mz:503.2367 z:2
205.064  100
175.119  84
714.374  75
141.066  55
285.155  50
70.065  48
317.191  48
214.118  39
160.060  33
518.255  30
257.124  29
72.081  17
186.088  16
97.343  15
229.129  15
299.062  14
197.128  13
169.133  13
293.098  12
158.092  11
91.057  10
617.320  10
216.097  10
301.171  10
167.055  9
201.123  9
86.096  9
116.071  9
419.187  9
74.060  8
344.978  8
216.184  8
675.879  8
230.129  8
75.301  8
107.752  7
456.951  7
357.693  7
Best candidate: M[+15.9949]GSPVVEDR
Estimated probability: 0.99
Elemental formula: C40H68N12O16S
Calculated monoisotopic mass: 1004.4597 Da
Matched intensity: 54%
Order not shown by the fragments: M1-G2, E7-D8
Fragment matches: 175.12 -> y1+ | 419.19 -> y3+ | 518.26 -> y4+ | 617.32 -> y5+ | 714.37 -> y6+ | 357.69 -> y6++ | 205.06 -> b2+ | 158.09 -> y1-NH3+ | 141.07 -> b2-CH4SO+ | 169.13 -> int PV-CO | 197.13 -> int PV | 70.07 -> imm P | 72.08 -> imm V

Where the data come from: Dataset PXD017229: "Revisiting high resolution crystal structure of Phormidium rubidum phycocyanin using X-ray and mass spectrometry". Species of origin: Phormidium rubidum A09DM. Conditions of this sample: strain: A09DM; material: purified phycocyanin; extract: Trypsin/Lys-C digest. The peptides come from proteins digested with trypsin. Measurements were performed with Q Exactive as the instrument.